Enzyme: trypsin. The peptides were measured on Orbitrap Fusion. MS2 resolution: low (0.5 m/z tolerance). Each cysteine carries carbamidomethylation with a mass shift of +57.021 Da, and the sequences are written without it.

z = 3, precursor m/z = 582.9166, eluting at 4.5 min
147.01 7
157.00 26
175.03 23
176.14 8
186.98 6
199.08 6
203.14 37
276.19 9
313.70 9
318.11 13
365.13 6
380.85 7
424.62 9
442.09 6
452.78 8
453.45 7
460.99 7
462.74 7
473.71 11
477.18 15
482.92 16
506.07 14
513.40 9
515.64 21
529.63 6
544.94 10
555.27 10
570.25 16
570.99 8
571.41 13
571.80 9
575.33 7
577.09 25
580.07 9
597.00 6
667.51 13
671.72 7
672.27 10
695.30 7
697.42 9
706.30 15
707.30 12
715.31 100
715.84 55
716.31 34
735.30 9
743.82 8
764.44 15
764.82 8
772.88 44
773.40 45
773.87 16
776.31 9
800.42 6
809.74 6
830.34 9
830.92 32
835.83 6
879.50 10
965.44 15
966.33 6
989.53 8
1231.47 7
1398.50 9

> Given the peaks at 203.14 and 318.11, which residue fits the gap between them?
It works out to 114.97, which fits aspartate (D) (residue mass 115.03).

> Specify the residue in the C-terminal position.
K, that is, lysine.

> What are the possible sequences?
SDDPTEHSEESKEEK
Reliability: near certain, 99%
Alternatives: none

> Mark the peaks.
715.31 [y12 2+], 772.88 [y13 2+], 203.14 [b2], 577.09 [precursor-H2O 3+], 175.03 [a2], 515.64 [y13 3+], 706.30 [y12-H2O 2+], 965.44 [y8], 318.11 [b3], 672.27 [b12 2+], 555.27 [b10-H2O 2+], 276.19 [y2], 830.34 [y14 2+], 147.01 [y1], 1231.47 [y10], 966.33 [y8 isotope]

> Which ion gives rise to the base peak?
The ion y12 2+ gives the peak at m/z 715.31; it corresponds to the last 12 residues (PTEHSEESKEEK), charge 2+.

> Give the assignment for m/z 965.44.
The peak at m/z 965.44 belongs to y8, i.e. the last 8 residues (SEESKEEK), charge 1+.